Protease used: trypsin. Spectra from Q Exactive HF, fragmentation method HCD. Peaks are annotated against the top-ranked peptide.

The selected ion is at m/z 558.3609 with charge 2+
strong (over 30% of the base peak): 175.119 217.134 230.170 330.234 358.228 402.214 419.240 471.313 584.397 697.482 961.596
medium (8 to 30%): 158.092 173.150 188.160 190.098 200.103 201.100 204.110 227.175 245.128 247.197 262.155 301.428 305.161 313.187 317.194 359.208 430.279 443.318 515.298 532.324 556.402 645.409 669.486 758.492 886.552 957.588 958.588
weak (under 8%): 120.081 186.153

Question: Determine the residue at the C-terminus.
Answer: That is arginine (R).

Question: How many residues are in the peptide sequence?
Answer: 7 residues.

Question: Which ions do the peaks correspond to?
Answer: 175.119 [y1+ +R], 419.240 [y3+ +PF], 532.324 [y4+ +L], 645.409 [y5+ +L], 758.492 [y6+ +I], 358.228 [b1+ +[TMT6plex]-Q], 471.313 [b2+ +I], 584.397 [b3+ +L], 697.482 [b4+ +L], 158.092 [y1-NH3+], 305.161 [y2-NH3+], 402.214 [y3-NH3+], 515.298 [y4-NH3+], 330.234 [a1+], 443.318 [a2+], 556.402 [a3+], 669.486 [a4+], 217.134 [int PF-CO], 227.175 [int IL], 245.128 [int PF], 120.081 [F immonium], 230.170 [cleaved tag]

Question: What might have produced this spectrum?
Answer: [TMT6plex]-QILLPFR
ID confidence: near certain

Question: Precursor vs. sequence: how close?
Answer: Compared with the calculated m/z (558.3606), the error amounts to +0.6 ppm.

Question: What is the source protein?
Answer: 2-oxoglutarate dehydrogenase complex component E1 (Ogdh, Q60597), residues 845 to 851; it is shared, with other genes numbering 1.